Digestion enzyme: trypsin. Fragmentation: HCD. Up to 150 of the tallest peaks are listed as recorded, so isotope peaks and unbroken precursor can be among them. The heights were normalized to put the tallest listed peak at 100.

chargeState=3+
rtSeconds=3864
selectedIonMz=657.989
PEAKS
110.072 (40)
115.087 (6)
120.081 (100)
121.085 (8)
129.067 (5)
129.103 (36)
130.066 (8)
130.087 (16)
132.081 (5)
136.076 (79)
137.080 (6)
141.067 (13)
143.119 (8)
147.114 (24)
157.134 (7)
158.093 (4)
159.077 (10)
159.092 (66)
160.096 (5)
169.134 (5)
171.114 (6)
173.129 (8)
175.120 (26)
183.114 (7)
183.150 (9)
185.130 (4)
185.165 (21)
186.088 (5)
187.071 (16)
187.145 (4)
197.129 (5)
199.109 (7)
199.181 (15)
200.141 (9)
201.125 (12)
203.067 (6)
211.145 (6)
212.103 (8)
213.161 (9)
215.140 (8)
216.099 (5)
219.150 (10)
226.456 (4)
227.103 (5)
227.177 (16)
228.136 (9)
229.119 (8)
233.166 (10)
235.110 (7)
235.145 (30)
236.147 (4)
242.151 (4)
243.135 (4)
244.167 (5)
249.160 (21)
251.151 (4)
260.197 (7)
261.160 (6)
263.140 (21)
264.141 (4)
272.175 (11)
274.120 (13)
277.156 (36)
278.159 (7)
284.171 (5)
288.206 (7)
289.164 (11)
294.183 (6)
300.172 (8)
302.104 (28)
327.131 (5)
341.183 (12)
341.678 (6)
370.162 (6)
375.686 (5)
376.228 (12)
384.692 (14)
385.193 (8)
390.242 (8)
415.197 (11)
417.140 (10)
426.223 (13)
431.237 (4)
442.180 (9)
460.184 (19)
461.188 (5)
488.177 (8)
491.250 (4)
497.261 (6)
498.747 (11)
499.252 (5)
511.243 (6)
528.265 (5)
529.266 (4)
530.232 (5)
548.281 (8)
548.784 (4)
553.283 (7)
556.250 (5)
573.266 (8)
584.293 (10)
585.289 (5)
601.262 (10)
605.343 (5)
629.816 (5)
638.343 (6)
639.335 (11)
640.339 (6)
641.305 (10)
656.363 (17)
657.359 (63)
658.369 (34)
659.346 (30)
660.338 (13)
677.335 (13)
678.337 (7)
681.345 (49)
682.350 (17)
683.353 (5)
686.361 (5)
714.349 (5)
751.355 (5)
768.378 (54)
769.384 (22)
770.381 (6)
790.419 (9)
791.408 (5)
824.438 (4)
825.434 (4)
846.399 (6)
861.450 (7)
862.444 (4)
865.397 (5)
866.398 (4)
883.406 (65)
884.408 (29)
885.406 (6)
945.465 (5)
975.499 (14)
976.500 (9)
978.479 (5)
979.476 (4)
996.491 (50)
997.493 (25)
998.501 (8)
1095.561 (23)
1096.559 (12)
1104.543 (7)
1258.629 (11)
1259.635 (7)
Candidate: ADDWLLYVIDSPSAHGGR (confident, 99%)
Formula: C88H130N24O28; Calculated monoisotopic mass: 1970.9486 Da; Explained intensity: 58%; Backbone bonds with an ion: 15 of 17; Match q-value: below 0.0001; Measured neutral mass: 1970.945 Da; Order not shown by the fragments: A1-D2
Fragment annotation:
| m/z | ion |
|---|---|
| 175.120 | y1 +R |
| 289.164 | y3 +GG |
| 426.223 | y4 +H |
| 497.261 | y5 +A |
| 584.293 | y6 +S |
| 681.345 | y7 +P |
| 768.378 | y8 +S |
| 384.692 | y8 2+ |
| 883.406 | y9 +D |
| 996.491 | y10 +I |
| 498.747 | y10 2+ |
| 1095.561 | y11 +V |
| 548.281 | y11 2+ |
| 1258.629 | y12 +Y |
| 629.816 | y12 2+ |
| 686.361 | y13 2+ +L |
| 187.071 | b2 +AD |
| 302.104 | b3 +D |
| 488.177 | b4 +W |
| 601.262 | b5 +L |
| 714.349 | b6 +L |
| 158.093 | y1-NH3 |
| 751.355 | y8-NH3 |
| 375.686 | y8-H2O 2+ |
| 865.397 | y9-H2O |
| 978.479 | y10-H2O |
| 159.077 | a2 |
| 460.184 | a4 |
| 573.266 | a5 |
| 185.165 | internal-VI-CO |
| 199.181 | internal-LL-CO |
| 201.125 | internal-ID-CO |
| 203.067 | internal-DS |
| 213.161 | internal-VI |
| 227.177 | internal-LL |
| 229.119 | internal-ID |
| 235.145 | internal-YV-CO |
| 249.160 | internal-LY-CO |
| 263.140 | internal-YV |
| 272.175 | internal-WL-CO |
| 277.156 | internal-LY |
| 300.172 | internal-WL |
| 376.228 | internal-LYV |
| 390.242 | internal-LLY |
| 415.197 | internal-DWL |
| 417.140 | internal-DDW |
| 491.250 | internal-YVID |
| 110.072 | imm H |
| 136.076 | imm Y |
| 159.092 | imm W |
| 137.080 | imm Y 13C |
| 160.096 | imm W 13C |
| 236.147 | internal-YV-CO 13C |
| 264.141 | internal-YV 13C |
| 278.159 | internal-LY 13C |
| 385.193 | y8 2+ 13C |
| 461.188 | a4 13C |
| 499.252 | y10 2+ 13C |
| 548.784 | y11 2+ 13C |
| 682.350 | y7 13C |
| 683.353 | y7 13C2 |
| 769.384 | y8 13C |
| 770.381 | y8 13C2 |
| 866.398 | y9-H2O 13C |
| 884.408 | y9 13C |
| 885.406 | y9 13C2 |
| 979.476 | y10-H2O 13C |
| 997.493 | y10 13C |
| 998.501 | y10 13C2 |
| 1096.559 | y11 13C |
| 1259.635 | y12 13C |